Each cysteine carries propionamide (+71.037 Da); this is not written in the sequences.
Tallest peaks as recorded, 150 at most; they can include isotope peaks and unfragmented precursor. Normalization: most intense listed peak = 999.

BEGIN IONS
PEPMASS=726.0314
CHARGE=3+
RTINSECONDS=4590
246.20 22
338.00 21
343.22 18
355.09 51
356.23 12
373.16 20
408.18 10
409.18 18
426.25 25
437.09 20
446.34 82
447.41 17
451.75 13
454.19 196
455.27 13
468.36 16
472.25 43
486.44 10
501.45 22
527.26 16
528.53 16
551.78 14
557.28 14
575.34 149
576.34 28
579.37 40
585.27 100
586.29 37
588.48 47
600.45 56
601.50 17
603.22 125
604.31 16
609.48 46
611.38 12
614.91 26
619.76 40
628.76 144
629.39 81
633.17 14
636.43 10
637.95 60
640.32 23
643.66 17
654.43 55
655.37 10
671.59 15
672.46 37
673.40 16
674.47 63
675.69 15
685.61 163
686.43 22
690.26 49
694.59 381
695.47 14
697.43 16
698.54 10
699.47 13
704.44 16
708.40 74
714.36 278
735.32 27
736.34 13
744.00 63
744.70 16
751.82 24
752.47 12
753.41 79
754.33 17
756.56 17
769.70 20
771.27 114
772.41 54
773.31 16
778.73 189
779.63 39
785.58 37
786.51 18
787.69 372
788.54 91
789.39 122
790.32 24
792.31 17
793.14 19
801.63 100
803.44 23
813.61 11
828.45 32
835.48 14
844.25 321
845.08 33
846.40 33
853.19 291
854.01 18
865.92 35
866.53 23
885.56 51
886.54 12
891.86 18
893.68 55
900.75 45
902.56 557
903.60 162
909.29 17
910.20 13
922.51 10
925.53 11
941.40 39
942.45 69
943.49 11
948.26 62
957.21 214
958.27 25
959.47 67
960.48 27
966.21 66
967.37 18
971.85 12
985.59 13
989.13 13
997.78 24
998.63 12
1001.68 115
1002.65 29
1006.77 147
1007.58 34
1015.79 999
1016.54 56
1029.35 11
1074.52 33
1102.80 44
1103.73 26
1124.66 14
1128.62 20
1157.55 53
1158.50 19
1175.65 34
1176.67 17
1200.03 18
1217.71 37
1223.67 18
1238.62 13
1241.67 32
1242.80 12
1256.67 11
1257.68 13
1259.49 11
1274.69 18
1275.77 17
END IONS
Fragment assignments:
y2 +VK 246.20
y4 +SL 446.34
y5 +E 575.34
y6 +V 674.47
y7 +N 788.54
y8 +N 902.56
y9 +V 1001.68
y10 +T 1102.80
y11 +D 1217.71
y11^2 609.48
y13^2 +GL 694.59
y14^2 +V 744.00
y15^2 +S 787.69
y16^2 +M 853.19
b4 472.25
b5 +M 603.22
b6 +S 690.26
b7 +V 789.39
b8 +G 846.40
b9 +L 959.47
b10 +D 1074.52
b11 +T 1175.65
b15^2 801.63
b16^2 +E 865.92
b19^2 +SLV 1015.79
y16-H2O^2 844.25
b4-H2O 454.19
b5-H2O 585.27
b9-NH3 942.45
b11-H2O 1157.55
b12-H2O^2 628.76
b18-H2O^2 957.21
b19-H2O^2 1006.77
y4 M+1 447.41
b4-H2O M+1 455.27
y5 M+1 576.34
b5 M+1 604.31
b7 M+1 790.32
y8 M+1 903.60
b9-NH3 M+1 943.49
b9 M+1 960.48
y9 M+1 1002.65
y10 M+1 1103.73
b11-H2O M+1 1158.50
b11 M+1 1176.67
Peptide call: ENEVMSVGLDTVNNVESLVK
Probability: 99%
Modifications: none; Molecular formula: C91H154N24O35S; Calculated mass: 2175.0729 Da; Cleavages seen: 15 of 19; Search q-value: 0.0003; Measured neutral mass: 2175.072 Da

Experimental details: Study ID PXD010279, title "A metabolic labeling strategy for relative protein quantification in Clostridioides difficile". The sample was taken from Clostridioides difficile 630. Proteolysis: trypsin. Acquired on LTQ Orbitrap Velos with CID. Low-resolution MS/MS; allow 0.5 m/z on fragment masses.